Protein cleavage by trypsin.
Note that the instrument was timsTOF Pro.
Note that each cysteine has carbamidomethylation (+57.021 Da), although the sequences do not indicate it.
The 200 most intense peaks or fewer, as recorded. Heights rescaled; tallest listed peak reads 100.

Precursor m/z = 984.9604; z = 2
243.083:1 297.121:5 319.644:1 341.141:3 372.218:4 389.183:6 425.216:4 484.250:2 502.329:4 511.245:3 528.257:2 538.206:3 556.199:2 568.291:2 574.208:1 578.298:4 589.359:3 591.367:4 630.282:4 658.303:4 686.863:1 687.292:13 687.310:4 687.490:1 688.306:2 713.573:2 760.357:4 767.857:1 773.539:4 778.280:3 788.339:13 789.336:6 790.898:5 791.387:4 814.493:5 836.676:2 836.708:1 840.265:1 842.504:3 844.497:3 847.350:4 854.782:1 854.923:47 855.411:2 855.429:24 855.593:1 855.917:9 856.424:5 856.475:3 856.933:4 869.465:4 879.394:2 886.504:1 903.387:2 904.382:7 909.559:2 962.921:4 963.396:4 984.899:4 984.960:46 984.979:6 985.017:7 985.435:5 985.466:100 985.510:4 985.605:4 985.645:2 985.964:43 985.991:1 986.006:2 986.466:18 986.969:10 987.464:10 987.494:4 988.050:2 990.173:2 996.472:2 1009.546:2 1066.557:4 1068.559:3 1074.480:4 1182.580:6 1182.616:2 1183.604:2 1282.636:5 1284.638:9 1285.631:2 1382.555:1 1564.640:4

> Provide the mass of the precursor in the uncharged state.
Multiplying (m/z − 1.00728) by 2 gives a neutral mass of 1967.906 Da.

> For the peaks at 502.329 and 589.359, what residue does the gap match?
Taking the difference yields 87.030, in agreement with serine (S), residue mass 87.032.

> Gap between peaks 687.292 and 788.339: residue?
The observed gap, 101.047, agrees with the residue mass of threonine (T), 101.048.

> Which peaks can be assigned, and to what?
mz,ion
502.329,y4
589.359,y5 +S
1009.546,y8 +CFL
1066.557,y9 +G
1282.636,y11 +TN[+0.9840]
854.923,y15++
574.208,b5
687.292,b6 +I
788.339,b7 +T
372.218,y3-NH3
556.199,b5-H2O
984.960,prec++
528.257,internal-PSEIT
789.336,b7 iso1
855.429,y15++ iso1

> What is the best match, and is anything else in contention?
MEPSEITN[+0.9840]GCFLSILTR (prob. 0.98)

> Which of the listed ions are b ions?
b5, b6 and b7.

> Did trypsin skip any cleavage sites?
It has none.